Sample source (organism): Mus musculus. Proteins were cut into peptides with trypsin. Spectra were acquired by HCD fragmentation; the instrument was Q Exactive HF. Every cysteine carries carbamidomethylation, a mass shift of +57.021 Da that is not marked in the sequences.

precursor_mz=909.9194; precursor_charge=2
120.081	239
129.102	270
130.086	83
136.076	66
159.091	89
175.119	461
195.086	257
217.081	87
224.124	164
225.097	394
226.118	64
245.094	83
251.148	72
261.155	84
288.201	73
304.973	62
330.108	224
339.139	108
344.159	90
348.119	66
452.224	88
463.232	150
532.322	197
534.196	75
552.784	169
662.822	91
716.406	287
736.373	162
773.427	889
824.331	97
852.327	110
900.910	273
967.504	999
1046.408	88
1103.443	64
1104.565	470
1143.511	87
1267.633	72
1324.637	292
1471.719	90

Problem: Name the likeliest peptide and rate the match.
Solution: ESMFGYHGHGPSPFLR (0.99)

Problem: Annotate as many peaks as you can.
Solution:
120.081 → imm F
136.076 → imm Y
175.119 → y1
195.086 → int HG
217.081 → b2
288.201 → y2
330.108 → b3-H2O
348.119 → b3
532.322 → y4
534.196 → b5-H2O
552.784 → y10++
662.822 → y12++
716.406 → y6
736.373 → y13++
773.427 → y7
824.331 → a7
852.327 → b7
900.910 → precursor-H2O++
967.504 → y9
1046.408 → b9
1103.443 → b10
1104.565 → y10
1267.633 → y11
1324.637 → y12
1471.719 → y13

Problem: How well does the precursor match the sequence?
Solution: The error is -3.6 ppm relative to the theoretical m/z of 909.9227.

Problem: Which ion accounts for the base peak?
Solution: The ion y9 accounts for m/z 967.504: the last 9 residues (GHGPSPFLR), charge 1+.